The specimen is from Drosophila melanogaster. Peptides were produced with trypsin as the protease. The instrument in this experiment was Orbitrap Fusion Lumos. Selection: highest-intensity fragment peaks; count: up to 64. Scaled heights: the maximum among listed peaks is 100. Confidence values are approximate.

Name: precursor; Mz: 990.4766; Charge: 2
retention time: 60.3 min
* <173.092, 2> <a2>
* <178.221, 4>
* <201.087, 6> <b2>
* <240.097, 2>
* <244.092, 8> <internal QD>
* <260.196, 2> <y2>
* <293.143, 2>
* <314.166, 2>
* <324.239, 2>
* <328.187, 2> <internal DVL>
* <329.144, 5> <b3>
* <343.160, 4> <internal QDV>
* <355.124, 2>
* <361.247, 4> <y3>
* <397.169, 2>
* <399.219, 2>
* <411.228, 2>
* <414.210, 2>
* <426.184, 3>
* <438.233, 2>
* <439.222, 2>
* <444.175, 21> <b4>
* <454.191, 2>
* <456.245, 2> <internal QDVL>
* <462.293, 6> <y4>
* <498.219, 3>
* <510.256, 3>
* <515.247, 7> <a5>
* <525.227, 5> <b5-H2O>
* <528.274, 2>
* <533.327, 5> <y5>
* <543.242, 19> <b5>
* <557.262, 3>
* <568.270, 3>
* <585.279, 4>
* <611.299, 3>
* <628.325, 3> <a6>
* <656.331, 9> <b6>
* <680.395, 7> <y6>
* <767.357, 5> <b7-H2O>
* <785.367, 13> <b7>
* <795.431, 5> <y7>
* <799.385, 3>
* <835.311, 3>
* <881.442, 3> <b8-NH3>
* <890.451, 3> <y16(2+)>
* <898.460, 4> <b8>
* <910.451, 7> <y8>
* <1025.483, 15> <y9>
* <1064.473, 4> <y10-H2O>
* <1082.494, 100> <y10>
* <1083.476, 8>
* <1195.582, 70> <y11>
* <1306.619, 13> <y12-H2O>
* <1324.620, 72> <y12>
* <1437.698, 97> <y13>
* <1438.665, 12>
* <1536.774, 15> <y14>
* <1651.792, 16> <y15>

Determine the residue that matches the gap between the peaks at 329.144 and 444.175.
With a residue mass of 115.027, aspartate (D) matches the gap of 115.031.

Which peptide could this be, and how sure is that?
AEQDVLELGDDDFATTLK (very high, 99%)

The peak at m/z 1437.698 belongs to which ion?
The signal at m/z 1437.698 corresponds to y13, namely the last 13 residues (LELGDDDFATTLK), charge 1+.

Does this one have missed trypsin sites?
There are none.

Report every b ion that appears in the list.
b2, b3, b4, b5, b6, b7 and b8.